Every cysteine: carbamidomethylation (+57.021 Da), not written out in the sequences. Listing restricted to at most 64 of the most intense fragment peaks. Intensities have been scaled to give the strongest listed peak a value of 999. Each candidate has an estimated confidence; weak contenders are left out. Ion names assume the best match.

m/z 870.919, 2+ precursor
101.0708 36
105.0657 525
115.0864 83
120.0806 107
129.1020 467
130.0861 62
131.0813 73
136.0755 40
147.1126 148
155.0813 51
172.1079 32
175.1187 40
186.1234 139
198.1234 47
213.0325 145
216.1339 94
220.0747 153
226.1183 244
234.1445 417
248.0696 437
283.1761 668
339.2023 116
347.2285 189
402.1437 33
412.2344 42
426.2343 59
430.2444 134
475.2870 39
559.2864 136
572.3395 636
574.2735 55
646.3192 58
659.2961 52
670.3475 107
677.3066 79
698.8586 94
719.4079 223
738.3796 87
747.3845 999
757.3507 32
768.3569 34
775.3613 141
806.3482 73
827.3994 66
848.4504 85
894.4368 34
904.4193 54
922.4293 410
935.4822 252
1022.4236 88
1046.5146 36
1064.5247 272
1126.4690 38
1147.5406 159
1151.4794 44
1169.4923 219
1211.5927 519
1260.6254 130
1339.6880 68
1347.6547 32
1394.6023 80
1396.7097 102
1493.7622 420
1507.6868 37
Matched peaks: 147.11 [y1], 234.14 [y2], 347.23 [y3], 475.29 [y4], 572.34 [y5], 719.41 [y6], 848.45 [y7], 935.48 [y8], 1064.52 [y9], 1211.59 [y10], 1339.69 [y11], 670.35 [y11²⁺], 1396.71 [y12], 698.86 [y12²⁺], 1493.76 [y13], 747.38 [y13²⁺], 827.40 [y14²⁺], 248.07 [b2], 402.14 [b4], 677.31 [b6], 806.35 [b7], 1022.42 [b9], 1169.49 [b10], 1394.60 [b12], 1507.69 [b13], 129.10 [y1-H2O], 130.09 [y1-NH3], 216.13 [y2-H2O], 1046.51 [y9-H2O], 738.38 [y13-H2O²⁺], 659.30 [b6-H2O], 1151.48 [b10-H2O], 220.07 [a2], 155.08 [internal PG], 186.12 [internal GK], 198.12 [internal PQ-CO], 226.12 [internal PQ], 283.18 [internal PGK], 339.20 [internal PQI], 426.23 [internal PQIS], 430.24 [internal PGKF], 559.29 [internal PGKFE], 646.32 [internal PGKFES], 101.07 [imm(Q)], 120.08 [imm(F)]
ID: SCPGKFESEFPQISK
Confidence: 99%
PTMs: only the fixed ones
Intensity explained: 80%
Cleavages seen: 14 of 14
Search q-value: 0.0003
Neutral mass: 1739.823 Da
Residues whose order the peaks leave open: none

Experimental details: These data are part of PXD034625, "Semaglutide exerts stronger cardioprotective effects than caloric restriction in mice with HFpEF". Taxon: Mus musculus. Experimental condition: material: blood plasma. Protein cleavage by trypsin. The method of fragmentation was HCD.